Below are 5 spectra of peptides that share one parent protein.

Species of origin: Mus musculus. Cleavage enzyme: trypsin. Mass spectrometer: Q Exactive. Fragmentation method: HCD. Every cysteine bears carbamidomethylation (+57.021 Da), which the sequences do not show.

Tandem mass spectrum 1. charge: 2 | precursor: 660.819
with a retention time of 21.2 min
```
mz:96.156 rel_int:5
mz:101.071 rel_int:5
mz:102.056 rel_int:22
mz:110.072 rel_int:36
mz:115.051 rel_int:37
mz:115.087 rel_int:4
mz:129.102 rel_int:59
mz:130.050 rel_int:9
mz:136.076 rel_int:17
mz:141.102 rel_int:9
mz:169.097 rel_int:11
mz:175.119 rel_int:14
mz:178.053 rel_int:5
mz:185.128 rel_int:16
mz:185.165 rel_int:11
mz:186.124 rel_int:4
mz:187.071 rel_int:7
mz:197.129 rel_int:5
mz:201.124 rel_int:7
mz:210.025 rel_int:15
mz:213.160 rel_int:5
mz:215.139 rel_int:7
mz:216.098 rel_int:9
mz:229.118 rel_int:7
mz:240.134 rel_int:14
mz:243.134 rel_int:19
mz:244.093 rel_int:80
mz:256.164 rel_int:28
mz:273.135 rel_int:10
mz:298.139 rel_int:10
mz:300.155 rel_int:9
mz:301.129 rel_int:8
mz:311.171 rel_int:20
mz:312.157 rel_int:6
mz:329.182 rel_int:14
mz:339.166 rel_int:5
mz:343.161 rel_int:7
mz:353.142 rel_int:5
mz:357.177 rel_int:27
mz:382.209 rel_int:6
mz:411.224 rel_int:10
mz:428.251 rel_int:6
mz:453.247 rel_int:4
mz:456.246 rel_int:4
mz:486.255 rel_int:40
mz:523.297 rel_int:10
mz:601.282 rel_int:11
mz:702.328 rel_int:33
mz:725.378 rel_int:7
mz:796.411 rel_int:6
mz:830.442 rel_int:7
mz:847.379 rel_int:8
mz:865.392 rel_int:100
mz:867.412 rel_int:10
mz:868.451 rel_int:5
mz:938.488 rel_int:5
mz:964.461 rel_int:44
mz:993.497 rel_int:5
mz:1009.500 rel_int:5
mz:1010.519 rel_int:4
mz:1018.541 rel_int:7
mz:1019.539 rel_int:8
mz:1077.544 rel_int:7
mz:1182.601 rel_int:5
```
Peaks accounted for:
- 185.128: y1 +R[Label:13C(6)15N(4)]
- 256.164: y2 +A
- 486.255: y4 +TE
- 601.282: y5 +D
- 702.328: y6 +T
- 865.392: y7 +Y
- 964.461: y8 +V
- 1077.544: y9 +L
- 115.051: b2 +GG
- 244.093: b3 +E
- 357.177: b4 +L
- 456.246: b5 +V
- 847.379: y7-H2O
- 339.166: b4-H2O
- 216.098: a3
- 329.182: a4
- 428.251: a5
- 185.165: int. LV-CO
- 187.071: int. GE
- 213.160: int. LV
- 215.139: int. EL-CO
- 243.134: int. EL
- 300.155: int. GEL
- 102.056: immonium E
- 136.076: immonium Y
Proposed peptide: GGELVYTDTEAR[Label:13C(6)15N(4)]
Reliability: 99%

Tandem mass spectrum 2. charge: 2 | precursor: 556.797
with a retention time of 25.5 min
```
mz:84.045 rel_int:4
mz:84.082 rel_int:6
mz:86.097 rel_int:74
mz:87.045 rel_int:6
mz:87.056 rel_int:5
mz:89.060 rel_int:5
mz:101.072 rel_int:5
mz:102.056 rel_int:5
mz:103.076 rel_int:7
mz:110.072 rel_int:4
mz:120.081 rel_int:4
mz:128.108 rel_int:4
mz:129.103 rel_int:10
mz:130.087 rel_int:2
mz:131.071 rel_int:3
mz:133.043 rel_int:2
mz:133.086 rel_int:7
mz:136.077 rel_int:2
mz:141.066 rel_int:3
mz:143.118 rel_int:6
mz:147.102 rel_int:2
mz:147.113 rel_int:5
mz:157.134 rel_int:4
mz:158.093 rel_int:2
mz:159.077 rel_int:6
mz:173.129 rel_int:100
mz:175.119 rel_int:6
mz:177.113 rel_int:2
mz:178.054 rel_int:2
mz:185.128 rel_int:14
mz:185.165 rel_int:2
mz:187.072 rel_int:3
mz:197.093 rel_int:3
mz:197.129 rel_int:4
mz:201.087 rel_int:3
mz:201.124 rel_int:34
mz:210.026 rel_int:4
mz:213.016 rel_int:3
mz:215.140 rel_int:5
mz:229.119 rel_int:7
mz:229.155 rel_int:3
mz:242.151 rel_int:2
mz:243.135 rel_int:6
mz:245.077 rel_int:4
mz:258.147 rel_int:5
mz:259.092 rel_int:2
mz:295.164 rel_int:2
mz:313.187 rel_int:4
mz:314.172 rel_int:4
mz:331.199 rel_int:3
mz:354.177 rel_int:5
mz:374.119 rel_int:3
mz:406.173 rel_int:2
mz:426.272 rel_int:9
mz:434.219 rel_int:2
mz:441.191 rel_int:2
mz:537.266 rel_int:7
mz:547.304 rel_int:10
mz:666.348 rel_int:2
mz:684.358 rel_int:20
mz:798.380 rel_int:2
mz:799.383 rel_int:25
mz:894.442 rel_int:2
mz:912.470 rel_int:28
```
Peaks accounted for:
- 185.128: y1 +R[Label:13C(6)15N(4)]
- 313.187: y2 +Q
- 426.272: y3 +L
- 684.358: y5 +EE
- 799.383: y6 +D
- 912.470: y7 +L
- 201.124: b2 +SI
- 666.348: y5-H2O
- 173.129: a2
- 215.140: int. EL-CO
- 229.119: int. LD
- 242.151: int. LQ
- 243.135: int. EL
- 245.077: int. DE
- 259.092: int. EE
- 374.119: int. DEE
- 84.045: immonium E-H2O
- 86.097: immonium L/I
- 101.072: immonium Q
- 102.056: immonium E
Proposed peptide: SILDEELQR[Label:13C(6)15N(4)]
Reliability: 99%

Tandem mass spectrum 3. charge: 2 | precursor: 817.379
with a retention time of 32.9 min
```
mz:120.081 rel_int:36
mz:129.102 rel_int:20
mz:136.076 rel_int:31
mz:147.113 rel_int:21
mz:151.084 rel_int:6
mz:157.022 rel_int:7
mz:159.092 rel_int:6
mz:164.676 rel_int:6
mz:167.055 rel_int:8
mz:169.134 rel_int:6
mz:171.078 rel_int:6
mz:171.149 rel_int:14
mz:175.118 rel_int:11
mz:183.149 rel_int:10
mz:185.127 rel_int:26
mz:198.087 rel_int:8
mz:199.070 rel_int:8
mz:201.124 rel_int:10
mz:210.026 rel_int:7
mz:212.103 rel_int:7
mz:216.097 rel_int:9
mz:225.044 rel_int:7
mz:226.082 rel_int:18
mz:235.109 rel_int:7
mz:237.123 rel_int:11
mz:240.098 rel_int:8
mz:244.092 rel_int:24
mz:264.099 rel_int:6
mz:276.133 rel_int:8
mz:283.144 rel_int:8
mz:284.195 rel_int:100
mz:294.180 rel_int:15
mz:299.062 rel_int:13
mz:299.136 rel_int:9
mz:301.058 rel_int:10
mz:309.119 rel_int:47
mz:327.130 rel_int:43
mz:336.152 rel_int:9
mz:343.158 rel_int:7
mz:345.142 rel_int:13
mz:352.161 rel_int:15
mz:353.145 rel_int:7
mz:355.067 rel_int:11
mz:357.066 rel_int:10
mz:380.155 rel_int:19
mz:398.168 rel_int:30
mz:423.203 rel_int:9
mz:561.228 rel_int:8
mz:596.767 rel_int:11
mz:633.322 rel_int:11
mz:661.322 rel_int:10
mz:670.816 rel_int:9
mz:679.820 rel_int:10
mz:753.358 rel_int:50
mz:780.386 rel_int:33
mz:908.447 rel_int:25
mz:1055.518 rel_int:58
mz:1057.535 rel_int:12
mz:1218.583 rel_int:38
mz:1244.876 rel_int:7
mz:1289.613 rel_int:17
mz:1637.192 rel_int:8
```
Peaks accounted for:
- 185.127: y1 +R[Label:13C(6)15N(4)]
- 284.195: y2 +V
- 633.322: y5 +FSD
- 780.386: y6 +F
- 908.447: y7 +Q
- 1055.518: y8 +F
- 1218.583: y9 +Y
- 1289.613: y10 +A
- 244.092: b2 +EN
- 345.142: b3 +T
- 226.082: b2-H2O
- 327.130: b3-H2O
- 398.168: b4-H2O
- 561.228: b5-H2O
- 216.097: a2
- 235.109: int. AY
- 276.133: int. FQ
- 423.203: int. FQF
- 120.081: immonium F
- 136.076: immonium Y
Proposed peptide: ENTAYFQFFSDVR[Label:13C(6)15N(4)]
Reliability: 99%

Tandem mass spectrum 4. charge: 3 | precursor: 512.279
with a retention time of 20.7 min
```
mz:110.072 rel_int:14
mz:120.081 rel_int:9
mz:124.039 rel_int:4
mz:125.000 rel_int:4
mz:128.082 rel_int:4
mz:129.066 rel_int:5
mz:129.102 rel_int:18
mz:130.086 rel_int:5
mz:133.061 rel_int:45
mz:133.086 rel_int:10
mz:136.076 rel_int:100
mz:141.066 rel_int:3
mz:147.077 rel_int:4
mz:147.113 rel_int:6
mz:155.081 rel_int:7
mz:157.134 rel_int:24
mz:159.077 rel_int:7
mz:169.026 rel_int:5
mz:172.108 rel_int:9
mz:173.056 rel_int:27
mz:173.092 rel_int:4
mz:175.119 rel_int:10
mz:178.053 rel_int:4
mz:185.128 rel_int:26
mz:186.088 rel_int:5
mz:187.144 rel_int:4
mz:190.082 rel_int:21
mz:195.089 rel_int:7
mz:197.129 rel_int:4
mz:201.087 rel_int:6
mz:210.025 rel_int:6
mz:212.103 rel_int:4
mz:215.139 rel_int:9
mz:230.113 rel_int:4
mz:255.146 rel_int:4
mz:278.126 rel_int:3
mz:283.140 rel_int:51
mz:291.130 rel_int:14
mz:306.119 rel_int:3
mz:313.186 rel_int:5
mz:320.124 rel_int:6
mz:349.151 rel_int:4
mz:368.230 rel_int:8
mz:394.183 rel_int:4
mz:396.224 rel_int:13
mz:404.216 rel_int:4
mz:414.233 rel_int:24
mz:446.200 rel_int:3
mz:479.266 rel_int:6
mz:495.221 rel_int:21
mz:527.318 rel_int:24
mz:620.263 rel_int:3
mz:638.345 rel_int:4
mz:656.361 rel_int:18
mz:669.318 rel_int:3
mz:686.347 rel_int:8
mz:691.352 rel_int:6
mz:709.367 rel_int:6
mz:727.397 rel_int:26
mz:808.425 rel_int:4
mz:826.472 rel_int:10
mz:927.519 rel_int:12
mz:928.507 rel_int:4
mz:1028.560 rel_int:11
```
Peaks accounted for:
- 414.233: y3 +TQR[Label:13C(6)15N(4)]
- 527.318: y4 +L
- 656.361: y5 +E
- 727.397: y6 +A
- 826.472: y7 +V
- 927.519: y8 +T
- 1028.560: y9 +T
- 185.128: b2 +LA
- 313.186: b3 +Q
- 709.367: b7
- 808.425: b8 +V
- 396.224: y3-H2O
- 638.345: y5-H2O
- 691.352: b7-H2O
- 157.134: a2
- 394.183: int. AQGH
- 110.072: immonium H
Proposed peptide: LAQGHTTVAELTQR[Label:13C(6)15N(4)]
Reliability: 99%

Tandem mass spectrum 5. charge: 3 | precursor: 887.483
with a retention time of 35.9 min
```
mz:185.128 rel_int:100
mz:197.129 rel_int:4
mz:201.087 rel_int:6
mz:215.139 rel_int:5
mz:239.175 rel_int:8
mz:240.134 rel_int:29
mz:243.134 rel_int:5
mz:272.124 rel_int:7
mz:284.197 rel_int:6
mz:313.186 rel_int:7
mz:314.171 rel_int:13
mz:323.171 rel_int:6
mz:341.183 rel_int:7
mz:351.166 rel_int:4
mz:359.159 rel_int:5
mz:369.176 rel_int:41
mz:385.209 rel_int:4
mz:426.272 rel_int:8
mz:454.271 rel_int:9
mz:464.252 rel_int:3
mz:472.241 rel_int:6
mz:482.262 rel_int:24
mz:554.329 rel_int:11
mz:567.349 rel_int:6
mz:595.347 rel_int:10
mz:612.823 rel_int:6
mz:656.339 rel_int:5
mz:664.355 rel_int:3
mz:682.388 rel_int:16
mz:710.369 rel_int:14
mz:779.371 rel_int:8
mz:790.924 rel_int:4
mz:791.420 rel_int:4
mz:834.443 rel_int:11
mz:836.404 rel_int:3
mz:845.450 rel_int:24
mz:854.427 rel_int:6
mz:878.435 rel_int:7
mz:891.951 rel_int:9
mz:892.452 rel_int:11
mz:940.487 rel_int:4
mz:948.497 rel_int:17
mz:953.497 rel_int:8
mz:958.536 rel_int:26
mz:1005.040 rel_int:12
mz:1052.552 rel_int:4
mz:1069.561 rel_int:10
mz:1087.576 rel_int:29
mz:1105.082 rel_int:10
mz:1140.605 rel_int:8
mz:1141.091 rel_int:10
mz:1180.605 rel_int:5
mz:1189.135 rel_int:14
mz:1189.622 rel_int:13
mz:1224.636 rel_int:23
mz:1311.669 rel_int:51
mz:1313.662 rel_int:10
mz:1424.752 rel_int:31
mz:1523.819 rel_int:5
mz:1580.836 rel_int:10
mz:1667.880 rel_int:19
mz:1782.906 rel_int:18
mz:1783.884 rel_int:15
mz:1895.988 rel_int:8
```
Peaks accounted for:
- 313.186: y2 +QR[Label:13C(6)15N(4)]
- 426.272: y3 +L
- 554.329: y4 +Q
- 682.388: y5 +Q
- 845.450: y6 +Y
- 958.536: y7 +L
- 1087.576: y8 +E
- 1224.636: y9 +H
- 612.823: y9(2+)
- 1311.669: y10 +S
- 656.339: y10(2+)
- 1424.752: y11 +I
- 1523.819: y12 +V
- 1580.836: y13 +G
- 790.924: y13(2+)
- 1667.880: y14 +S
- 834.443: y14(2+)
- 1782.906: y15 +D
- 891.951: y15(2+)
- 1895.988: y16 +L
- 948.497: y16(2+)
- 1005.040: y17(2+) +L
- 1069.561: y18(2+) +E
- 1105.082: y19(2+) +A
- 1140.605: y20(2+) +A
- 1189.135: y21(2+) +P
- 185.128: b2 +AL
- 284.197: b3 +V
- 1180.605: y21-NH3(2+)
- 197.129: int. VP
- 201.087: int. AE
- 215.139: int. EL-CO
- 240.134: int. PAA
- 243.134: int. EL
- 272.124: int. AAE
- 314.171: int. AEL
- 359.159: int. DSGV
- 369.176: int. PAAE
- 385.209: int. AAEL
- 482.262: int. PAAEL
- 595.347: int. PAAELL
- 791.420: y13(2+)+i
- 892.452: y15(2+)+i
Proposed peptide: ALVPAAELLDSGVISHELYQQLQR[Label:13C(6)15N(4)]
Reliability: 99%

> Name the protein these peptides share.
Plectin (Plec, Q9QXS1).